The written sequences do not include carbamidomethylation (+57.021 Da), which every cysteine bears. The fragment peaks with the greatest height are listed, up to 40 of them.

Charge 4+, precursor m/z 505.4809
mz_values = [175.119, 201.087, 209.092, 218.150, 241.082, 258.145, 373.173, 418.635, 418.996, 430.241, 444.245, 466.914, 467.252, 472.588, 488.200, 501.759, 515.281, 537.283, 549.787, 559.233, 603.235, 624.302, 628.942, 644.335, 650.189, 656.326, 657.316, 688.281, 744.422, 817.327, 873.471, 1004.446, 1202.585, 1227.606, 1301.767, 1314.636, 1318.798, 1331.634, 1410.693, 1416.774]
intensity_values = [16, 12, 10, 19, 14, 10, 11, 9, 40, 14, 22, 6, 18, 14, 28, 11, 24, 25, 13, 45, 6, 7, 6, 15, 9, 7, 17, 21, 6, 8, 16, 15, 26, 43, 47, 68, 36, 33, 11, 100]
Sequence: KEDDAEEEAEETKAPEAK (99%)
PTMs: none
Monoisotopic mass: 2017.8964 Da
Bond coverage: 13 of 17
Source protein: Neurofilament medium polypeptide (LOC113038718, A0A6P6J0H0)
Measured neutral mass: 2017.894 Da
Assigned peaks: 218.150 is y2, 444.245 is y4, 515.281 is y5, 744.422 is y7, 873.471 is y8, 501.759 is y9²⁺, 537.283 is y10²⁺, 1202.585 is y11, 1331.634 is y12, 258.145 is b2, 373.173 is b3, 488.200 is b4, 559.233 is b5, 688.281 is b6, 817.327 is b7, 657.316 is y12-H2O²⁺

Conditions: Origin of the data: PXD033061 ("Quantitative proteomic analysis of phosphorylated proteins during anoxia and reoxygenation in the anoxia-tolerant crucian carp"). Species sampled: Carassius carassius. Conditions of this sample: material: brain; extract: phosphopeptides (TiO2 enrichment). Protease used: trypsin. Instrument: Q Exactive.